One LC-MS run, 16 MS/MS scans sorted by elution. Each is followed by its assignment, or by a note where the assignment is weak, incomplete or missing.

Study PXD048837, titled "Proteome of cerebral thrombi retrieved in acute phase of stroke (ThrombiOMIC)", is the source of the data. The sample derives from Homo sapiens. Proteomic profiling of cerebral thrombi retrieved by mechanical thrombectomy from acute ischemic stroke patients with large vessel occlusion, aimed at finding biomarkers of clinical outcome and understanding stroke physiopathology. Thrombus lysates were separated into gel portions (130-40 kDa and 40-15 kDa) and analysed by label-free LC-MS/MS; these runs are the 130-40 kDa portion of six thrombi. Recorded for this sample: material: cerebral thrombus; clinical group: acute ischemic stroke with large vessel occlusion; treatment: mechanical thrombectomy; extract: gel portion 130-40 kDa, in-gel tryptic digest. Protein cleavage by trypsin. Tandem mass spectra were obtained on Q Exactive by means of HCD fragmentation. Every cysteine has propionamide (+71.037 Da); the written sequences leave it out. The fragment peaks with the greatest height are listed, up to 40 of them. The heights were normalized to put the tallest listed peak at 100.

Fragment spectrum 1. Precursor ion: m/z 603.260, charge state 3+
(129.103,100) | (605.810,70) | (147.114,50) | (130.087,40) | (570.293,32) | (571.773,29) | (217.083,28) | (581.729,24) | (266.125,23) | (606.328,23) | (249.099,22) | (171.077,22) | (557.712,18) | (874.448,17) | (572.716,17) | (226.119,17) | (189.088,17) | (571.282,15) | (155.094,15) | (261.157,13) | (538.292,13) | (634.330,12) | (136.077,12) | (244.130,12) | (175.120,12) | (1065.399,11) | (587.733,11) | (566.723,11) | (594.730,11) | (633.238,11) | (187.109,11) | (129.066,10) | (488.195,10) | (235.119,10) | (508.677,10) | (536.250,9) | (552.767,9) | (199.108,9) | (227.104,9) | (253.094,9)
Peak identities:
y1: 147.114
y2: 261.157
y5: 606.328
b2: 217.083
b9: 1065.399
y1-18: 129.103
y1-17: 130.087
y2-17: 244.130
a2: 189.088
Candidate: TDTS[Formyl]HHDQDHPTFNK
Conf.: very low
Other candidates: TDT[Formyl]SHHDQDHPTFNK, very low
Observed mass: 1806.758 Da

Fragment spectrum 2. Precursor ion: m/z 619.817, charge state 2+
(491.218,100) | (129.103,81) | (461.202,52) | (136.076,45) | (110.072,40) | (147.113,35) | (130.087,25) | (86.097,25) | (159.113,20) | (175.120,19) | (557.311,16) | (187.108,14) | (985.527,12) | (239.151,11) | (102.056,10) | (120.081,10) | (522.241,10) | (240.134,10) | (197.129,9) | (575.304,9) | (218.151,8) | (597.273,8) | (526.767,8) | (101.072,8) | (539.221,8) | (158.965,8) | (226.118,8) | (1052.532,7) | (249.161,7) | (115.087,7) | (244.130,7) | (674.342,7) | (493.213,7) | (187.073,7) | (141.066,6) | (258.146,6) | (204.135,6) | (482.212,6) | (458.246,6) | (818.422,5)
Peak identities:
y1: 147.113
y5: 575.304
y7: 818.422
y9: 1052.532
y9^2+: 526.767
b2: 187.108
y1-18: 129.103
y1-17: 130.087
a2: 159.113
E immonium: 102.056
Y immonium: 136.076
Candidate: SVYADKPETTK
Conf.: medium
Observed mass: 1237.619 Da

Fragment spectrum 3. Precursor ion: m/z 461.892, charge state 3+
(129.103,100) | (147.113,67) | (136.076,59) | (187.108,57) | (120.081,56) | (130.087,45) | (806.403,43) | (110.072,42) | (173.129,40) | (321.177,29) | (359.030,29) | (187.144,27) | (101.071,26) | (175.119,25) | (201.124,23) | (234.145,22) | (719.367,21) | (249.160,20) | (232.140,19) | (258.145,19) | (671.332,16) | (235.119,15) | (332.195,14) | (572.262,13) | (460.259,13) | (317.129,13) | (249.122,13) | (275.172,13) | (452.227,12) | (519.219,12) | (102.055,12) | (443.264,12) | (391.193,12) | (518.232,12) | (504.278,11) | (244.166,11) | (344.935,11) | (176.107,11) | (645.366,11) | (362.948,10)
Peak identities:
y1: 175.119
y2: 232.140
y5: 518.232
b5: 452.227
H immonium: 110.072
Candidate: GHSVAVTDVNGDGR
Conf.: low
Observed mass: 1382.654 Da

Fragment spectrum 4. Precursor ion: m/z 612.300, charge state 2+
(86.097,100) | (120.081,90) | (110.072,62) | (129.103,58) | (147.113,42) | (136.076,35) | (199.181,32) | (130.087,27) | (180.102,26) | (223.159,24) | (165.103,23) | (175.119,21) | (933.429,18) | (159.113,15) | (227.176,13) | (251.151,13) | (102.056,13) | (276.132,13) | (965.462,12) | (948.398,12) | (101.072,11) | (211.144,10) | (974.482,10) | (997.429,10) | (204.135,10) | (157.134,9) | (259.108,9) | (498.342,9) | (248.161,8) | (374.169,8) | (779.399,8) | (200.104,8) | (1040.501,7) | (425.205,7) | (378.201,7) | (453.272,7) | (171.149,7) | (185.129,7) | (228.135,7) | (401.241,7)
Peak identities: none made
Candidate: unidentified
Observed mass: 1222.585 Da

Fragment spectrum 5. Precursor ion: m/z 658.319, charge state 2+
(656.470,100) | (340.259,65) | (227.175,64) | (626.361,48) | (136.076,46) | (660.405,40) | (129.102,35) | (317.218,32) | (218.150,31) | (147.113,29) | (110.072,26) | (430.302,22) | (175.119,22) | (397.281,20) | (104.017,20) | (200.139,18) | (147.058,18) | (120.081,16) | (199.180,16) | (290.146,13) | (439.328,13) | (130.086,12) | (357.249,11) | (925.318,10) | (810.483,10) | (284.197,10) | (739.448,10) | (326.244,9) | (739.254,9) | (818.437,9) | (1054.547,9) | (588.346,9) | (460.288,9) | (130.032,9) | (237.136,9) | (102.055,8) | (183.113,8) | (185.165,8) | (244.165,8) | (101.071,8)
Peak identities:
y1: 175.119
y6: 626.361
y7: 739.448
y8: 810.483
y10: 1054.547
a1: 147.058
E immonium: 102.055
Candidate: CSDEALPLGSPR
Conf.: fairly high
Observed mass: 1314.623 Da
Peptide ends: one end was not made by the enzyme

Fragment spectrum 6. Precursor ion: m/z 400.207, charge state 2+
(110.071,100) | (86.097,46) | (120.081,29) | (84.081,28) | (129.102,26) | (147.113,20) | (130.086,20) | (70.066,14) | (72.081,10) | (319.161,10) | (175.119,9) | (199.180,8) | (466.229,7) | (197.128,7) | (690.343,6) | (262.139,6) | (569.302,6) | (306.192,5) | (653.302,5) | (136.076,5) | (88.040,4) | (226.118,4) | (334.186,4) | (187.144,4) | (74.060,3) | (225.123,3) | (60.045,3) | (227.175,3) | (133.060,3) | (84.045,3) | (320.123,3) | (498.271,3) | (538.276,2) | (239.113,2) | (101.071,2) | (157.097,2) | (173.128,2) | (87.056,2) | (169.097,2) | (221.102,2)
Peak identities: none made
Candidate: no reliable match
Observed mass: 798.399 Da

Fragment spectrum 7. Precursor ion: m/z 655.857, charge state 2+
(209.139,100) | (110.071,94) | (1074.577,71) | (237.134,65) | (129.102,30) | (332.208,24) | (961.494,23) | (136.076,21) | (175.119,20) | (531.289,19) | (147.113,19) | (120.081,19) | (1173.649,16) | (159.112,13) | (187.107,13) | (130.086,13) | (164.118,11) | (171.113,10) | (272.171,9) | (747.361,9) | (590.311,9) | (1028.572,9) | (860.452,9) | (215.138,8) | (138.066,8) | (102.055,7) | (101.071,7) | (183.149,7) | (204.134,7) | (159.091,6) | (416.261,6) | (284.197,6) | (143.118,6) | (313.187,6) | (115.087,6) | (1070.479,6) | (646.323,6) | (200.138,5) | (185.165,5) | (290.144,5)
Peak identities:
y1: 175.119
y4: 531.289
y6: 747.361
y7: 860.452
y8: 961.494
y9: 1074.577
y10: 1173.649
b2: 237.134
b3-18: 332.208
a2: 209.139
int(LT): 215.138
Q immonium: 101.071
H immonium: 110.071
Candidate: HVLTLTDQVT[Formyl]R
Conf.: fairly high
Observed mass: 1309.699 Da

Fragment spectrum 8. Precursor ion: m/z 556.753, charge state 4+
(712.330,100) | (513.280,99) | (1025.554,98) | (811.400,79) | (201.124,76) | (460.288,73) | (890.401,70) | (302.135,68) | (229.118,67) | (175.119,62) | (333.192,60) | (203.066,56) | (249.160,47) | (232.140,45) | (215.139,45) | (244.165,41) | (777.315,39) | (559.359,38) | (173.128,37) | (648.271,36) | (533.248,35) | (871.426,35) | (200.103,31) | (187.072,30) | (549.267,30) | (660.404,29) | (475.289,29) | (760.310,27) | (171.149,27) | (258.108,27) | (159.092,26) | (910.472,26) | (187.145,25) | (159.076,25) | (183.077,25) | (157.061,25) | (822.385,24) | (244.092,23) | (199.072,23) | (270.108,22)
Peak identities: none made
Candidate: unidentified
Observed mass: 2222.983 Da

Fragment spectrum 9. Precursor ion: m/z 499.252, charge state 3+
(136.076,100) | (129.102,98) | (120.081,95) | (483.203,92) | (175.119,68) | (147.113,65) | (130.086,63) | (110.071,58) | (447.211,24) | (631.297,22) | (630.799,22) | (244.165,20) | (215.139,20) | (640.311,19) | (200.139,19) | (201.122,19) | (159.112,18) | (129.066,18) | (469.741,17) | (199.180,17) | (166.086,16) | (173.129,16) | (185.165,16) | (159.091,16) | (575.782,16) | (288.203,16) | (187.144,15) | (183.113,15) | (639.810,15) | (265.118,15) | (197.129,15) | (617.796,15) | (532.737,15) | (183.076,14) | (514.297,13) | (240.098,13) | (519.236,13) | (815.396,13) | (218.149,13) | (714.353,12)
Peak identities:
y1: 147.113
y2: 218.149
y1-18: 129.102
y1-17: 130.086
y2-18: 200.139
y2-17: 201.122
y11-18^2+: 575.782
y12-18^2+: 639.810
y12-17^2+: 640.311
b2-17: 183.076
Candidate: AQQVSQGLDVLTAK with a calcium ion in place of two protons (+37.947 Da) (unlocalised)
Conf.: low
Observed mass: 1494.734 Da

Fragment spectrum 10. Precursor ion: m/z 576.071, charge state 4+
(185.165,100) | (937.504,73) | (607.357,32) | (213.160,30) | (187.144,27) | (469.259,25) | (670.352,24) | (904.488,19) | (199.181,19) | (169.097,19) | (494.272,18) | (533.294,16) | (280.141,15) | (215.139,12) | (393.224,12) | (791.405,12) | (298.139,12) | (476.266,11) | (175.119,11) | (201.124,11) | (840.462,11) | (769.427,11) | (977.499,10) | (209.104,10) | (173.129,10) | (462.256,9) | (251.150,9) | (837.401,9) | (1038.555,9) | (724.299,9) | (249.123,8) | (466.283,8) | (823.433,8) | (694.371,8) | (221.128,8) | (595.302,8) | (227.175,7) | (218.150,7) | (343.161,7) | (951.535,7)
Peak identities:
y4: 462.256
y5: 533.294
y6: 670.352
y7: 769.427
y8: 840.462
y9: 937.504
y9^2+: 469.259
y10: 1038.555
b2: 213.160
y8-17: 823.433
a2: 185.165
int(PA): 169.097
int(VT-28): 173.129
int(TL-28): 187.144
int(VT): 201.124
int(AH): 209.104
int(TL): 215.139
int(FT-28): 221.128
int(FT): 249.123
int(HL): 251.150
int(AAH): 280.141
int(PAE): 298.139
int(LAAH): 393.224
Candidate: LVTLAAHLPAEFTPAVHASLDK
Conf.: fairly high
Observed mass: 2300.255 Da
Peptide ends: one end was not made by the enzyme

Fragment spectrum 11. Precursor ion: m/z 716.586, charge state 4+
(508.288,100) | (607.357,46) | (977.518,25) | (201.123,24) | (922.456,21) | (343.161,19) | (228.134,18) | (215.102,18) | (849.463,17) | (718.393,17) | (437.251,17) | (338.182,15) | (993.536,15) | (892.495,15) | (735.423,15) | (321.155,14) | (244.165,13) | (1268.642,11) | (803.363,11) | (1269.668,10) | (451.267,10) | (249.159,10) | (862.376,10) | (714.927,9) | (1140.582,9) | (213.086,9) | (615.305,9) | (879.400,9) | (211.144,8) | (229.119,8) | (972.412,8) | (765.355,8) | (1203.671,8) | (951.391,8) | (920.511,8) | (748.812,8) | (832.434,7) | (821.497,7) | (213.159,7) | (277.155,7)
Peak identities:
y2: 338.182
y3: 437.251
y4: 508.288
y5: 607.357
y6: 735.423
y7: 849.463
y9: 977.518
y10: 1140.582
y12: 1268.642
y17^2+: 922.456
b3: 228.134
b4: 343.161
y2-17: 321.155
y6-17: 718.393
y7-17: 832.434
int(DI-28): 201.123
int(IV): 213.159
int(VD): 215.102
int(DI): 229.119
Candidate: GAVDIDDNGYPDLIVGAYGANQVAVYR and a calcium ion in place of two protons (+37.947 Da), position not fixed by the fragments
Conf.: fairly high
Observed mass: 2862.315 Da

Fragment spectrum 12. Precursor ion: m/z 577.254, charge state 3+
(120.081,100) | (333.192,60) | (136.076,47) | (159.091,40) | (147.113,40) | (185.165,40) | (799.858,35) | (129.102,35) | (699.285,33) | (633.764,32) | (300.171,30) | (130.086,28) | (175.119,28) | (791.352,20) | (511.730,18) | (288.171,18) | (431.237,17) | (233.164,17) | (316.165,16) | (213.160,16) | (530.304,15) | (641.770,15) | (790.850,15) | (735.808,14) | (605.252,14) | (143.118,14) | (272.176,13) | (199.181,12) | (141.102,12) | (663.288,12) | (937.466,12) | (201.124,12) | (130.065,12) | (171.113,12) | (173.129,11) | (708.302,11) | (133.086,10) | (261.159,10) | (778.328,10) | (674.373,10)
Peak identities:
y1: 147.113
y2: 333.192
y5: 708.302
y13^2+: 799.858
y1-18: 129.102
y1-17: 130.086
y2-17: 316.165
y10-18^2+: 663.288
y13-18^2+: 790.850
y13-17^2+: 791.352
W immonium: 159.091
Candidate: MGPTELLIEMEDWK with a calcium ion in place of two protons (+37.947 Da); the site is not settled
Conf.: low
Observed mass: 1728.740 Da

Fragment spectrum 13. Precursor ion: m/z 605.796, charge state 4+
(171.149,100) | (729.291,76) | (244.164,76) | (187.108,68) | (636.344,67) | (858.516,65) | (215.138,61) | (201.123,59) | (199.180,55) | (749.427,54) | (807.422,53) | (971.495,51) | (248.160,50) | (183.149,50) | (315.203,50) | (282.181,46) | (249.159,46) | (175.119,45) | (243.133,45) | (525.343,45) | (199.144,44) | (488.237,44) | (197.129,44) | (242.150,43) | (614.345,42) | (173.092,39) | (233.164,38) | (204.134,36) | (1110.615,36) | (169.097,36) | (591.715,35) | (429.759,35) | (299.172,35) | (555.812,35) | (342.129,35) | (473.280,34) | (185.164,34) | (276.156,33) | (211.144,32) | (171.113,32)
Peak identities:
y2: 276.156
y4: 488.237
y12^2+: 729.291
b2: 242.150
b3: 299.172
b5: 525.343
Candidate: QLGIIPLLDPEDVFTENPDEK, carrying a potassium ion in place of a proton (+37.956 Da) at an undetermined site
Conf.: low
Observed mass: 2419.155 Da

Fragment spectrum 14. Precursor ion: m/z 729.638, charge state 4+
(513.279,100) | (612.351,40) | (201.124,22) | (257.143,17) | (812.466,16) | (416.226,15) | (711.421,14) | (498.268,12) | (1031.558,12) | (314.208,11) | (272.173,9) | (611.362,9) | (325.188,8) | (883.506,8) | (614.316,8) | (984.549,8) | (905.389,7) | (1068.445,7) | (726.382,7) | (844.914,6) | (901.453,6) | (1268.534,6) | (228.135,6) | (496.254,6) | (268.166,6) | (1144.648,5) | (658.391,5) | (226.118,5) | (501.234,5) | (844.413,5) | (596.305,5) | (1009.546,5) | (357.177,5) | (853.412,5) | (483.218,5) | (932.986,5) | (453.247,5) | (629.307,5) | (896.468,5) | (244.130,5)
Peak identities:
y4: 416.226
y5: 513.279
y5^2+: 257.143
y6: 612.351
y7: 711.421
y8: 812.466
y9: 883.506
y10: 984.549
y18^2+: 932.986
b3: 244.130
b6: 501.234
b7: 614.316
y5-17: 496.254
b3-18: 226.118
b6-18: 483.218
b7-18: 596.305
int(IS): 201.124
int(IN): 228.135
int(LSL): 314.208
int(PIN): 325.188
Candidate: VGSAADIPINISETDLSLLTATVVPPSGR with a sodium ion in place of a proton (+21.982 Da); the site is not settled
Conf.: low
Observed mass: 2914.523 Da

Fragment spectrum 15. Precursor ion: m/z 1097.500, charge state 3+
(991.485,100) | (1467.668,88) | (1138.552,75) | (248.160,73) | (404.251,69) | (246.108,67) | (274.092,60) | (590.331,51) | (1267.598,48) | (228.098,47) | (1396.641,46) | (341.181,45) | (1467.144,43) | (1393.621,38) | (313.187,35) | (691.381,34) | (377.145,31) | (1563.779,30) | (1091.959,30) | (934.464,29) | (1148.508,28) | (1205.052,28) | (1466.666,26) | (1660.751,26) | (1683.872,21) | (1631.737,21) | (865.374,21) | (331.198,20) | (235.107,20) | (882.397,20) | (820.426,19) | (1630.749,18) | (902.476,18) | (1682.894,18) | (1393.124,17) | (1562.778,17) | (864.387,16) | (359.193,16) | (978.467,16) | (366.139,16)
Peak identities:
y2: 248.160
y4: 404.251
y5: 590.331
y6: 691.381
y7: 820.426
y8: 934.464
y9: 991.485
y10: 1138.552
y11: 1267.598
y12: 1396.641
y13: 1467.668
y14: 1630.749
y19^2+: 1091.959
y20^2+: 1148.508
y21^2+: 1205.052
y24^2+: 1393.124
y25^2+: 1466.666
b3: 246.108
b4: 359.193
b8: 882.397
b15: 1660.751
b3-18: 228.098
b4-18: 341.181
b8-18: 864.387
b8-17: 865.374
b9-17: 978.467
a4: 331.198
int(AY): 235.107
int(FDN): 377.145
y24^2+ iso1: 1393.621
Candidate: SGTIFDNFLITNDEAYAEEFGNETWGVTK, carrying a sodium ion in place of a proton (+21.982 Da) at an undetermined site
Conf.: fairly high
Observed mass: 3289.478 Da

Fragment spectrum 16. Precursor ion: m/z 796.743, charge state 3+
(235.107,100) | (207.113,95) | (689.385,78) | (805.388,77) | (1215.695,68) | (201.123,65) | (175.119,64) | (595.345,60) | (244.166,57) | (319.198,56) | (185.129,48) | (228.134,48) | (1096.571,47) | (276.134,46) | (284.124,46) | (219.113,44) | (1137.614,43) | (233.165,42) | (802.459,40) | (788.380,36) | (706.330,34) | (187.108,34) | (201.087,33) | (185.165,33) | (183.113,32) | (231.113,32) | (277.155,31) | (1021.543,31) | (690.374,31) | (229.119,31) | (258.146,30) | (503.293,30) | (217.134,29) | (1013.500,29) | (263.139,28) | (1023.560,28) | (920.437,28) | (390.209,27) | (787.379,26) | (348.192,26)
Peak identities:
y3: 319.198
y5: 595.345
y10: 1137.614
b2: 276.134
b7: 805.388
y2-17: 201.123
b7-18: 787.379
int(DAP): 284.124
Candidate: QFDAPFVFAEVNSDLIYITAK
Conf.: fairly high
Observed mass: 2387.207 Da
Peptide ends: one end was not made by the enzyme